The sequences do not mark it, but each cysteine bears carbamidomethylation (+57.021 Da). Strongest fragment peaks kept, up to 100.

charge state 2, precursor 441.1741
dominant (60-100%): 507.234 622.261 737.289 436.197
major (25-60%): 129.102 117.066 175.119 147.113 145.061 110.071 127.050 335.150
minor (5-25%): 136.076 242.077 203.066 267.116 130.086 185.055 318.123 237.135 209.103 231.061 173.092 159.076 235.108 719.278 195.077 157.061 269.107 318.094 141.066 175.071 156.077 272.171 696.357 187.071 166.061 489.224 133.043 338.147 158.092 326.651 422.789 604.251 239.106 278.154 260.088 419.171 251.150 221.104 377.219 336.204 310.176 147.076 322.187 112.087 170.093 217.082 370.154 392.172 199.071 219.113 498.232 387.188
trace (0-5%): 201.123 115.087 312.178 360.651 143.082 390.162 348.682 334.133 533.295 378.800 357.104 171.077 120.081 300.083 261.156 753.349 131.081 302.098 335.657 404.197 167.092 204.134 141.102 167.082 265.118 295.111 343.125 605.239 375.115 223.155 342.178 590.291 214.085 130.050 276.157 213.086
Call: GSDDATCR
Confidence in the match: 0.99
Modifications: only the fixed ones | Error: -1.0 ppm | Backbone bonds with an ion: 6 of 7 | Neutral mass: 880.334 Da | Termini: one end was not made by the enzyme | Order taken from the database: G1-S2
Peak assignments:
| m/z | ion |
|---|---|
| 112.087 | imm. R-NH3 |
| 117.066 | a2 |
| 127.050 | b2-H2O |
| 133.043 | imm. C(cam) |
| 145.061 | b2 |
| 158.092 | y1-NH3 |
| 159.076 | internal-DA-CO |
| 173.092 | internal-AT |
| 175.071 | internal-SD-CO |
| 175.119 | y1 |
| 185.055 | internal-SD-H2O |
| 187.071 | internal-DA |
| 203.066 | internal-SD |
| 231.061 | internal-DD |
| 242.077 | b3-H2O |
| 260.088 | b3 |
| 300.083 | internal-SDD-H2O |
| 302.098 | internal-DDA |
| 318.094 | internal-SDD |
| 318.123 | y2-NH3 |
| 335.150 | y2 |
| 357.104 | b4-H2O |
| 375.115 | b4 |
| 419.171 | y3-NH3 |
| 436.197 | y3 |
| 489.224 | y4-H2O |
| 507.234 | y4 |
| 604.251 | y5-H2O |
| 605.239 | y5-NH3 |
| 622.261 | y5 |
| 719.278 | y6-H2O |
| 737.289 | y6 |

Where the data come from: Sample origin: Bos taurus. Limited proteolysis coupled to mass spectrometry (LiP-MS) was used to map structural changes in the rod cyclic nucleotide-gated channel when it binds calmodulin, directly in native bovine rod outer segment membranes. Membrane suspensions were incubated with increasing amounts of calmodulin (0-3 ug) and briefly digested with proteinase K (LiP), or mock-treated with water as trypsin-only controls, in quadruplicates. The sample: material: rod outer segment membranes. Proteins were cut into peptides with trypsin. Fragmentation was carried out by HCD, with Orbitrap Exploris 480 as the instrument.